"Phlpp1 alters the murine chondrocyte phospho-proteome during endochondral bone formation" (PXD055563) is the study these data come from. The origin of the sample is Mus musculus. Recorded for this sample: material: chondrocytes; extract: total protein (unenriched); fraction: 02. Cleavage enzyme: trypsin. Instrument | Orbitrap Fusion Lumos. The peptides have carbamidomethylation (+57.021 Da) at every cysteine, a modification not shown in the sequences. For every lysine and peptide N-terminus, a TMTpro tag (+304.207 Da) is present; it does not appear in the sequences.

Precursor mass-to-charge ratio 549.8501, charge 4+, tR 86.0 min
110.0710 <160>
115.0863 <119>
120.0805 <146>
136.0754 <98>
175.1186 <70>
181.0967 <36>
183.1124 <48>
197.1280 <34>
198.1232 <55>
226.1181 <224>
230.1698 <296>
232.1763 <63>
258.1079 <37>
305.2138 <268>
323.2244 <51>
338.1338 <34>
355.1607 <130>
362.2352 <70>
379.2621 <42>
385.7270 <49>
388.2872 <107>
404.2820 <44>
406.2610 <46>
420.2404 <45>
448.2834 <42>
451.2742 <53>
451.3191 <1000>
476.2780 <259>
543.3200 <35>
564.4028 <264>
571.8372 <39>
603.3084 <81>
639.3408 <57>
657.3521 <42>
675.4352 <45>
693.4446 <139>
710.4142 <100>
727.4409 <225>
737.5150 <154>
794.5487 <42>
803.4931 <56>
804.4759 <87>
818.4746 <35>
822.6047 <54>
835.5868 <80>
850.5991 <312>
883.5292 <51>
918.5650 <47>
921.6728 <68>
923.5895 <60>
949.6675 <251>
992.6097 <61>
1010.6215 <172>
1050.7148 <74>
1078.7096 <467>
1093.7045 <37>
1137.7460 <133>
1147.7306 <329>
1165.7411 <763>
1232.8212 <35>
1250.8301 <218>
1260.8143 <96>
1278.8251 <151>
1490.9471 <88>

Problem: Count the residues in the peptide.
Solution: 11 residues in total.

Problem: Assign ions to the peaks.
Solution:
y1 +K	451.3191
y2 +I	564.4028
y3 +E	693.4446
b1 +K	737.5150
b2 +L	850.5991
b3 +V	949.6675
b4 +E	1078.7096
b5 +S	1165.7411
b6 +L	1278.8251
y3-H2O	675.4352
y4-H2O	803.4931
y4-NH3	804.4759
b5-H2O	1147.7306
b6-H2O	1260.8143
a2	822.6047
a3	921.6728
a4	1050.7148
a5	1137.7460
a6	1250.8301
int(PQ-CO)	198.1232
int(PQ)	226.1181
int(QE)	258.1079
int(PQE)	355.1607
cleaved tag	305.2138

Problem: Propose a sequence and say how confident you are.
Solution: KLVESLPQEIK (confidence 99%)

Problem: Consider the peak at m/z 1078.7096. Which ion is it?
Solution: The peak at m/z 1078.7096 is b4: the first 4 residues (KLVE), charge 1+.

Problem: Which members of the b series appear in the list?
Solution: b1, b2, b3, b4, b5 and b6.

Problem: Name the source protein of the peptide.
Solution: Large ribosomal subunit protein bL12m (Mrpl12, Q9DB15), residues 166 to 176.